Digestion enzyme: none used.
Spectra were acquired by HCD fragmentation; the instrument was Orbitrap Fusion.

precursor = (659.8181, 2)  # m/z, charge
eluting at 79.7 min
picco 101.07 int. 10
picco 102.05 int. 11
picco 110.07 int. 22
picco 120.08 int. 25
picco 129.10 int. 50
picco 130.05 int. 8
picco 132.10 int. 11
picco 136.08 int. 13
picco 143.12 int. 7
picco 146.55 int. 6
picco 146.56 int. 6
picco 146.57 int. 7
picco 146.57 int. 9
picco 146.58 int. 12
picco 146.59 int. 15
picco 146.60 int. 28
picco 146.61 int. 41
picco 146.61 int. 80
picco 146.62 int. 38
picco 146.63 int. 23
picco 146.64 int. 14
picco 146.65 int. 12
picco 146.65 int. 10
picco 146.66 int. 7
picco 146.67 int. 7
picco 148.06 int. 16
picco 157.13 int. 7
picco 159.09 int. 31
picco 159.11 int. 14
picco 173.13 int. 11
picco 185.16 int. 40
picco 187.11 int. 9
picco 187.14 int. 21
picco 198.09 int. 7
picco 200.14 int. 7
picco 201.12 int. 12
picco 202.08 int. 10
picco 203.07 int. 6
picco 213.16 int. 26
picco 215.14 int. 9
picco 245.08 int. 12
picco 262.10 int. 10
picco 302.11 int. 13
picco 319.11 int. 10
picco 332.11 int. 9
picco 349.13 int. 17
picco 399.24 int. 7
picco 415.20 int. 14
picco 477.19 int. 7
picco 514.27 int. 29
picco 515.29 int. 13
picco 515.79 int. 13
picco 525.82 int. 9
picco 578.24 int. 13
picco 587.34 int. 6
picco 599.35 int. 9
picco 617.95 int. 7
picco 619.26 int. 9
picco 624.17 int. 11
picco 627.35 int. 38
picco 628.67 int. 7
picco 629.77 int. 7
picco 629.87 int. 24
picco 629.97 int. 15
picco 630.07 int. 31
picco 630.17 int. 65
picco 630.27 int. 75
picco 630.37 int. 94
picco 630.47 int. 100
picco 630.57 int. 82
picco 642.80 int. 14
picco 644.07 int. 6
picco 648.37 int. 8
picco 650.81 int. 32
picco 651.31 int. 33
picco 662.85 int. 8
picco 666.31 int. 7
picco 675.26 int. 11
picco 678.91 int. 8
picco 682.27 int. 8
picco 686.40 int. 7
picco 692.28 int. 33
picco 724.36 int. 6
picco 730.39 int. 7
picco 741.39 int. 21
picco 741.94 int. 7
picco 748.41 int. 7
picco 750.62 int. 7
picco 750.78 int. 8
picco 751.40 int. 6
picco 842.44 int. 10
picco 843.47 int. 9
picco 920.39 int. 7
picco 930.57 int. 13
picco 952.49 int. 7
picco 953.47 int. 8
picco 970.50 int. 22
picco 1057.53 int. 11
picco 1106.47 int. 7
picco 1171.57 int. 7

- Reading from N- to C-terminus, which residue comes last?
  E (glutamate).

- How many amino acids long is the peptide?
  Length: 11 residues.

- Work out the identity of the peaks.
  148.06 [y1] | 262.10 [y2] | 349.13 [y3] | 477.19 [y4] | 578.24 [y5] | 692.28 [y6] | 920.39 [y8] | 1106.47 [y9] | 213.16 [b2] | 399.24 [b3] | 514.27 [b4] | 627.35 [b5] | 741.39 [b6] | 842.44 [b7] | 970.50 [b8] | 1057.53 [b9] | 1171.57 [b10] | 130.05 [y1-H2O] | 245.08 [y2-NH3] | 332.11 [y3-NH3] | 675.26 [y6-NH3] | 724.36 [b6-NH3] | 952.49 [b8-H2O] | 953.47 [b8-NH3] | 185.16 [a2] | 599.35 [a5] | 650.81 [p-H2O(2+)] | 651.31 [p-NH3(2+)] | 415.20 [int(LWD)] | 101.07 [Imm-Q] | 102.05 [Imm-E] | 159.09 [Imm-W]

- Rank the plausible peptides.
    VLWDINTQSNE, 99%

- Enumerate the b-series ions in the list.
  b2, b3, b4, b5, b6, b7, b8, b9 and b10.

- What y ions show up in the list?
  y1, y2, y3, y4, y5, y6, y8 and y9.

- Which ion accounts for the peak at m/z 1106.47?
  m/z 1106.47 corresponds to y9, i.e. the last 9 residues (WDINTQSNE), charge 1+.

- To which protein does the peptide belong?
  Retinol dehydrogenase 10 (RDH10, Q8IZV5), residues 64 to 74.